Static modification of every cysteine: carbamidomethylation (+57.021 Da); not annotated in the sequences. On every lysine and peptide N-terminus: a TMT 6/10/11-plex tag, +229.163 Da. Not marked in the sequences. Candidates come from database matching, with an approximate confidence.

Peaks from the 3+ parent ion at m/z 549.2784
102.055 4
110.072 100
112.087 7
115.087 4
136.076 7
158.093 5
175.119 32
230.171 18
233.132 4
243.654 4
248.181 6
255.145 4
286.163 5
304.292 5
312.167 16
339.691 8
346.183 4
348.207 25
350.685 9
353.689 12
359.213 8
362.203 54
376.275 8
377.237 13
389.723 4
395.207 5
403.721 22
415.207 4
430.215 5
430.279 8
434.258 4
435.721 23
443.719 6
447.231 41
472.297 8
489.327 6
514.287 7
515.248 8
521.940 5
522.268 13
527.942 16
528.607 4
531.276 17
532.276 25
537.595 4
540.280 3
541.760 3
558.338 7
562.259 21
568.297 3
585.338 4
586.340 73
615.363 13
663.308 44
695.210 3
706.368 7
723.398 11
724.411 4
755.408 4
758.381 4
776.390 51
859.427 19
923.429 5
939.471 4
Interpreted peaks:
y1: 175.12
y3: 346.18
y4: 447.23
y5: 562.26
y6: 663.31
y7: 776.39
y8: 923.43
b1: 359.21
b2: 472.30
b3: 586.34
b4: 723.40
b4 2+: 362.20
b5 2+: 435.72
y1-NH3: 158.09
y7-H2O: 758.38
y8-CH4SO: 859.43
b4-NH3: 706.37
b4-NH3 2+: 353.69
precursor-CH4SO 3+: 527.94
imm. E: 102.06
imm. H: 110.07
imm. R-NH3: 112.09
intact tag: 230.17
Peptide call: ELNHM[Oxidation]LTDTGNR
Estimated probability: 99%
Modified residues: oxidation on M5
Formula: C64[13C]4H113N20[15N]O24S
Theoretical neutral mass: 1644.8093 Da
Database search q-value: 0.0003
Organism: Rattus norvegicus
Precursor neutral mass: 1644.813 Da
Order not shown by the fragments: G10-N11

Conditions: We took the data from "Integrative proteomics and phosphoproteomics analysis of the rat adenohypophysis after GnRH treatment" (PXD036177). The sample is from Rattus norvegicus. Sample conditions: material: adenohypophysis; multiplexed conditions: negative control and GnRH (gonadorelin) treated. The digestion used trypsin. Instrument: Q Exactive HF (fragmentation by HCD).